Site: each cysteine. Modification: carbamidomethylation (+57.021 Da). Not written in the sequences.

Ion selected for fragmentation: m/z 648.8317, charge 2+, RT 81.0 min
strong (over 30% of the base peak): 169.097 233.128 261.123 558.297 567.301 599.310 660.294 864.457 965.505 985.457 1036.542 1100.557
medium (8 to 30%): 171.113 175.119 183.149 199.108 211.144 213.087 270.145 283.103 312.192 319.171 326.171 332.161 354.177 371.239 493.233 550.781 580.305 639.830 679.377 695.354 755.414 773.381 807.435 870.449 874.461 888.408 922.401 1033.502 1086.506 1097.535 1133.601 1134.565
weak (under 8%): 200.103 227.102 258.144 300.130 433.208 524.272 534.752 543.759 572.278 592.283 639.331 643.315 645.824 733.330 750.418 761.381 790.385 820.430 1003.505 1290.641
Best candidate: YPATGGAVYLER
Probability correct: 99%
Molecular formula: C59H89N15O18
Calculated monoisotopic mass: 1295.6510 Da
Error: -1.7 ppm
Bonds covered: 9 of 11
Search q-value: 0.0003
Source protein: ATP phosphoribosyltransferase regulatory subunit (hisZ, O67223)
Cleavage: one end was not made by the enzyme
Residues the ladder does not order: Y9-E11
Fragment annotation: 169.097 internal-PA, 171.113 internal-AV, 175.119 y1, 233.128 a2, 261.123 b2, 270.145 internal-PAT, 332.161 b3, 433.208 b4, 558.297 y11-H2O++, 567.301 y11++, 580.305 y4, 639.830 prec-H2O++, 679.377 y5, 750.418 y6, 807.435 y7, 864.457 y8, 965.505 y9, 1036.542 y10, 1133.601 y11

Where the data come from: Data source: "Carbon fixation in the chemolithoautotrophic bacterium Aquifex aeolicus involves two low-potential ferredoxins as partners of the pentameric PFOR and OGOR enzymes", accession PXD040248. Organism of origin: Aquifex aeolicus. Sample conditions: strain: VF5; material: cells; medium: SME mineral medium with thiosulfate under H2/CO2; time: late exponential phase; extract: total protein extract (5% SDS), S-Trap digestion. Proteins were subjected to digestion with trypsin. Precursors were fragmented using HCD; instrument: Q Exactive.